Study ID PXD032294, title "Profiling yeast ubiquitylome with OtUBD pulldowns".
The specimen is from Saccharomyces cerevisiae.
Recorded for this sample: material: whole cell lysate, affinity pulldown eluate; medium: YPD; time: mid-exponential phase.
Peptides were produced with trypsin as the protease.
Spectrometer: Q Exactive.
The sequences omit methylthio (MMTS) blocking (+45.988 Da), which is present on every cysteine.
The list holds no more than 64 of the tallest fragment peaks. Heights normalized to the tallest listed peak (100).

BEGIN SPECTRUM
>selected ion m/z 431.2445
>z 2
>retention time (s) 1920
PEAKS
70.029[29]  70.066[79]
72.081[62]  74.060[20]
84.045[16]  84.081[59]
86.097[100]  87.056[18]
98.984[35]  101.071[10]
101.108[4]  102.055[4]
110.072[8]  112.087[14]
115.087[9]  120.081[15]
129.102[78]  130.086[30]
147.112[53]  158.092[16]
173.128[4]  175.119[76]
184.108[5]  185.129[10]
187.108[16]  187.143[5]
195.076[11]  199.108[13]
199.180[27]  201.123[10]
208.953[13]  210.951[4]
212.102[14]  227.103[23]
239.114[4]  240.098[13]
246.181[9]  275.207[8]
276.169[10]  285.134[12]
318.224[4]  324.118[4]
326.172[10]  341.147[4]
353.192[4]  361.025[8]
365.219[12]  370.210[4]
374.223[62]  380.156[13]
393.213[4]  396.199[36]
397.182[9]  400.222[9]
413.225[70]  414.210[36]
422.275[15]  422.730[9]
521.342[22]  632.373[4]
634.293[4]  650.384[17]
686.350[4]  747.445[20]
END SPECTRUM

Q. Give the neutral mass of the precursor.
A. 860.474 Da, which is the difference m/z − 1.00728 multiplied by 2.

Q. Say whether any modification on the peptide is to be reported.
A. No.

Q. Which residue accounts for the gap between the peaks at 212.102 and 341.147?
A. That is a gap of 129.045, so it matches glutamate (E) (residue mass 129.043).

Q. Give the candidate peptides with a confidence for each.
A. NPEVFKK
Confidence: confident, 99%

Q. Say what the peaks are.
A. immonium P 70.066 | y1-H2O 129.102 | immonium V 72.081 | y6^2 374.223 | immonium K-NH3 84.081 | y1 147.112 | y1-NH3 130.086 | y4 521.342 | y6 747.445 | a1 87.056 | y5 650.384 | immonium E-H2O 84.045 | immonium F 120.081 | y3 422.275 | b2 212.102 | y6-H2O^2 365.219 | b2-NH3 195.076 | int PEV 326.172 | p-NH3^2 422.730 | y2 275.207 | a2 184.108 | immonium K 101.108 | b3-NH3 324.118 | y5-H2O 632.373 | b3 341.147 | immonium E 102.055